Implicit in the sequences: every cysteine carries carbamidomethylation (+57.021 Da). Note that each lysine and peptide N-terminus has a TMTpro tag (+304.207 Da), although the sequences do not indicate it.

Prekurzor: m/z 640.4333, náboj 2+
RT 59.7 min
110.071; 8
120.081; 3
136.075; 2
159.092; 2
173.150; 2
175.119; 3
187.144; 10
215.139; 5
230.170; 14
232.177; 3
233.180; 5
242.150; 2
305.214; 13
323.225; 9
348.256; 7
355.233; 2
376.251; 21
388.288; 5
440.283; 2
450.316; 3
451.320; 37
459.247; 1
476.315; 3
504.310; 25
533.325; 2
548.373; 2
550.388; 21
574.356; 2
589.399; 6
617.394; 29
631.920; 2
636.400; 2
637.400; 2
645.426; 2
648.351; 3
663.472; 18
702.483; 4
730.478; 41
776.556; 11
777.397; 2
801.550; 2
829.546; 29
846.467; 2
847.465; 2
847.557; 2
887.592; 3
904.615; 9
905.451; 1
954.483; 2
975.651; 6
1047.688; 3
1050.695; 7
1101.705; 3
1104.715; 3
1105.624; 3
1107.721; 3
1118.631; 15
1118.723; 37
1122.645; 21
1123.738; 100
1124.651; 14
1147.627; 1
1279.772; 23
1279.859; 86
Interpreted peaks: 451.32 y1 | 550.39 y2 | 663.47 y3 | 904.62 y6 | 376.25 b1 | 617.39 b4 | 730.48 b5 | 829.55 b6 | 702.48 y4-H2O | 887.59 y6-NH3 | 348.26 a1 | 589.40 a4 | 801.55 a6 | 631.92 prec-NH3^2 | 1279.86 prec | 242.15 internal IAG | 355.23 internal IAGI | 305.21 whole tag
Assignment: AIAGIVK (confidence 35%) or IAAGIVK (confidence 10%) or LAAGLVK (confidence 10%)
Precursor neutral mass: 1278.852 Da

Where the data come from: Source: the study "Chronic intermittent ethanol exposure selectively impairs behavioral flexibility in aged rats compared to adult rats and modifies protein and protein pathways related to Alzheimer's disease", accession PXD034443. Sample organism: Rattus norvegicus. Recorded for this sample: material: hippocampus; time: young adult (8 weeks old at start); tmt mix: ethanol gavage and water gavage rats; fraction: 18. Protease used: trypsin. Tandem mass spectra were obtained on Q Exactive HF.